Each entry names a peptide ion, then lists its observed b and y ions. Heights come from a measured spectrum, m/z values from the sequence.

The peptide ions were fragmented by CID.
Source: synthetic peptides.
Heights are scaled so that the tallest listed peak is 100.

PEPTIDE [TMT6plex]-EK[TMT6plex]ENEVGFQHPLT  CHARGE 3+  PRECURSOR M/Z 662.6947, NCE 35
330.202, 17 (y3)
359.213, 1 (b1)
423.260, 2 (b3++)
449.743, 5 (y8++)
467.261, 2 (y4)
544.803, 6 (b5++)
571.285, 2 (y10++)
594.337, 3 (b6++)
595.320, 5 (y5)
622.848, 68 (b7++)
635.807, 4 (y11++)
696.382, 12 (b8++)
760.411, 78 (b9++)
799.410, 2 (y7)
828.941, 100 (b10++)
898.478, 1 (y8)
1027.521, 1 (y9)
1519.816, 1 (b9)

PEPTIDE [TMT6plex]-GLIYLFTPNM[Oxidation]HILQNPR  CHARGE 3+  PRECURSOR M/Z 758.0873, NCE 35
272.172, 9 (y2)
386.215, 14 (y3)
400.276, 9 (b2)
439.254, 9 (y7++)
512.771, 5 (y8++)
513.360, 18 (b3)
514.273, 27 (y4)
569.793, 9 (y9++)
618.319, 100 (y10++)
627.357, 55 (y5)
668.843, 36 (y11++)
676.423, 32 (b4)
740.441, 41 (y6)
742.377, 14 (y12++)
766.910, 18 (b11++)
789.507, 45 (b5)
823.452, 32 (b12++)
877.500, 23 (y7)
880.451, 55 (y14++)
936.576, 41 (b6)
993.535, 14 (y16++)
1001.045, 9 (b15++)
1037.623, 55 (b7)
1235.631, 18 (y10)

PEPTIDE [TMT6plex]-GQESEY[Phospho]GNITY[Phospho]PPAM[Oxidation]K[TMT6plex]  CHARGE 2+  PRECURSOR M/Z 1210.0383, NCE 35
376.276, 5 (y1)
415.250, 2 (b2)
523.311, 4 (y2)
544.293, 8 (b3)
594.348, 2 (y3)
631.325, 3 (b4)
691.401, 4 (y4)
760.367, 7 (b5)
788.454, 100 (y5)
894.880, 1 (y12++)
1003.397, 6 (b6)
1031.483, 9 (y6)
1060.419, 2 (b7)
1132.531, 13 (y7)
1174.462, 10 (b8)
1245.615, 3 (y8)
1287.546, 18 (b9)
1359.658, 2 (y9)
1388.593, 2 (b10)
1416.680, 2 (y10)
1631.623, 31 (b11)
1659.709, 1 (y11)
1896.766, 2 (b14)